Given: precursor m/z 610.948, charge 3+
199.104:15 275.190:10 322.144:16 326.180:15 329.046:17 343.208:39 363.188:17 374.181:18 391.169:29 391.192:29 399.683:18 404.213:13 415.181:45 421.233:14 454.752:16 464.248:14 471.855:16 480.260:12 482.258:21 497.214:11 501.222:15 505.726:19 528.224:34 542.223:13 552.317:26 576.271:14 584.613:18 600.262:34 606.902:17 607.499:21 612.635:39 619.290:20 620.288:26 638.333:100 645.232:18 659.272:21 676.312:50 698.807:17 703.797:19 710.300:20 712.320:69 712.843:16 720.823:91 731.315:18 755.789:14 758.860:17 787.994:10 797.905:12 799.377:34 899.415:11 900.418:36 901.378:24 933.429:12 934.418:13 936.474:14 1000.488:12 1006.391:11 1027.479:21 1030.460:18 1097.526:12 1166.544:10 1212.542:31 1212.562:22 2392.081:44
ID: KFDPMGQQTC(+57.02)SAHPAR [99%]
Formula: C76H119N25O24S2
Calculated mass: 1829.8301 Da
Explained intensity: 36%
Cleavages seen: 9 of 15
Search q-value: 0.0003
Organism: Mus musculus
Neutral mass: 1829.822 Da
Stretches of unproven order: K1-D3, P4-M5, S11-A12, P14-R16
Peak annotations: y3-NH3 = 326.180; y3 = 343.208; y7-NH3++ = 391.169; b3 = 391.192; y7++ = 399.683; y4 = 480.260; y9-NH3++ = 505.726; b5 = 619.290; y6 = 638.333; b6 = 676.312; y13-NH3++ = 712.320; y13++ = 720.823; y8 = 899.415; y9 = 1027.479; y11 = 1212.562

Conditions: Source organism: Mus musculus. The sample: material: sperm from caudal epididymis; time: 8 weeks old; multiplexed genotypes: Tmem232 knockout and wild type. Proteins were subjected to digestion with trypsin. Tandem mass spectra were obtained on timsTOF Pro. Processing: isotope clusters collapsed and converted to charge 1; other peaks left as measured.